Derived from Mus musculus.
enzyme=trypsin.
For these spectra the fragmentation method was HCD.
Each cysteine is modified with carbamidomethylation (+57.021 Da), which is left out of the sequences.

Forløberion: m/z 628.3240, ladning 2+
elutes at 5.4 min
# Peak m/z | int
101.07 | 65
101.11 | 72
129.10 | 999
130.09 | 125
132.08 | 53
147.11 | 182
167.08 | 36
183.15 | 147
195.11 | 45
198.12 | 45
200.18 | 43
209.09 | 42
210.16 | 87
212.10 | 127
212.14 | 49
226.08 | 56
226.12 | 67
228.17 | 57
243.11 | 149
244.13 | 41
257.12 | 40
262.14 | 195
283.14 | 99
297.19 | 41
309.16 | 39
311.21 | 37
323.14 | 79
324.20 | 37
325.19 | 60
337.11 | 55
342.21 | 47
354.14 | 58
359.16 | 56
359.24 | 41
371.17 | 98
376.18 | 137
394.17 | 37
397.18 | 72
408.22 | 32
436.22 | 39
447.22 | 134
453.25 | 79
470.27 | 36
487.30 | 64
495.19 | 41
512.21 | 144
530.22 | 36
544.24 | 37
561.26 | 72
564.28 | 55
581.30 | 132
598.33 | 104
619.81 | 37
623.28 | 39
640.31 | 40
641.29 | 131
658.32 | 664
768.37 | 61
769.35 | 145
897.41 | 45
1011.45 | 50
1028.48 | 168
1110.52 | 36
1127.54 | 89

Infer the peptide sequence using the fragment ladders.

Precursor at m/z 628.3240 and 2+, hence neutral mass 1254.633 Da.

y series | from C-terminus | start H2O + H+ (19.018):
y1 147.11: +128.09 = K
y2 262.14: +115.03 = D
y3 376.18: +114.04 = N
y4 447.22: +71.04 = A
y5 561.26: +114.04 = N
y6 658.32: +97.06 = P
y(n) 1028.48: +370.16 = an unassigned stretch
y(n) 1127.54: +99.06 = V
Spacing between the final y ion and MH+: 128.10 = K

Take a proton (1.007) as the start and read the b series from the N-terminus:
b2 228.17: +227.16 = a gap (could be K + V, in either order)
b3 342.21: +114.04 = N
b4 470.27: +128.06 = Q
b5 598.33: +128.06 = Q

The assignment is KVNQQPNANDK, and calculation gives its mass as 1254.632 Da.

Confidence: firm
Peak identities:
| m/z | ion |
|---|---|
| 129.10 | y1-H2O |
| 658.32 | y6 |
| 262.14 | y2 |
| 147.11 | y1 |
| 1028.48 | y9 |
| 243.11 | internal NQ |
| 769.35 | y7-NH3 |
| 512.21 | internal PNAND |
| 376.18 | y3 |
| 447.22 | y4 |
| 581.30 | b5-NH3 |
| 641.29 | y6-NH3 |
| 212.10 | internal PN |
| 130.09 | y1-NH3 |
| 598.33 | b5 |
| 283.14 | internal PNA |
| 371.17 | internal NQQ |
| 1127.54 | y10 |
| 210.16 | b2-H2O |
| 453.25 | b4-NH3 |
| 561.26 | y5 |
| 397.18 | internal PNAN |
| 101.11 | a1 |
| 226.12 | internal QP |
| 101.07 | imm. Q |
| 768.37 | y7-H2O |
| 325.19 | b3-NH3 |
| 228.17 | b2 |
| 359.16 | y3-NH3 |
| 564.28 | y10++ |
| 1011.45 | y9-NH3 |
| 342.21 | b3 |
| 897.41 | y8-NH3 |
| 198.12 | internal QP-CO |
| 200.18 | a2 |
| 244.13 | y2-H2O |
| 640.31 | y6-H2O |
| 257.12 | internal QQ |
| 324.20 | b3-H2O |
| 619.81 | p-NH3++ |
| 544.24 | y5-NH3 |
| 1110.52 | y10-NH3 |
| 470.27 | b4 |